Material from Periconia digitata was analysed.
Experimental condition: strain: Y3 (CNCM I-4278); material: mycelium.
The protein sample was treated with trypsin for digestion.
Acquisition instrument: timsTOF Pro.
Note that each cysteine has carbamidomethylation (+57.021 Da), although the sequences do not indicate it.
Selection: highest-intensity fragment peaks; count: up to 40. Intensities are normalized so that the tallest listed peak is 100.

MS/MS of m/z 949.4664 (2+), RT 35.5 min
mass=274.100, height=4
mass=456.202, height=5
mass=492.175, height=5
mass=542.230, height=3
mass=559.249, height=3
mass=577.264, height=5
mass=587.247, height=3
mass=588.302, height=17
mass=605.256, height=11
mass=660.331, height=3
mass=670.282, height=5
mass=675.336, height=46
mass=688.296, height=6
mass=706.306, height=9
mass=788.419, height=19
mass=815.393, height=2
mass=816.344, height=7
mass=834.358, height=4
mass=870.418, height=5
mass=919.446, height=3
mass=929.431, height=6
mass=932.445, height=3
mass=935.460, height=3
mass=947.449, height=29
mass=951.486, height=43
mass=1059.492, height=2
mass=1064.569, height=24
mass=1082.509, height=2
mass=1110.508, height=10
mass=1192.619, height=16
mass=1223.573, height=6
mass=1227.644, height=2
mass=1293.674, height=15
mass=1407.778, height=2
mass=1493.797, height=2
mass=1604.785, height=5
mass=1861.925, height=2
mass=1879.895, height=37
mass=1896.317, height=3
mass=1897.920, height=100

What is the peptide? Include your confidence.
SADMSLTQLYISNEIGR 99%

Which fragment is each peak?
274.100  b3
492.175  b5
577.264  a6
587.247  b6-H2O
588.302  y5
605.256  b6
675.336  y6
688.296  b7-H2O
706.306  b7
788.419  y7
816.344  b8-H2O
834.358  b8
870.418  y15^2
919.446  a9
929.431  b9-H2O
947.449  b9
951.486  y8
1064.569  y9
1082.509  a10
1110.508  b10
1192.619  y10
1223.573  b11
1293.674  y11
1493.797  y13
1897.920  p

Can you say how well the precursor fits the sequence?
Calculated m/z: 949.4698; error: -3.6 ppm.

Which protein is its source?
V-type proton ATPase subunit a (PDIGIT_LOCUS3810, A0A9W4U7K6), residues 11 to 27.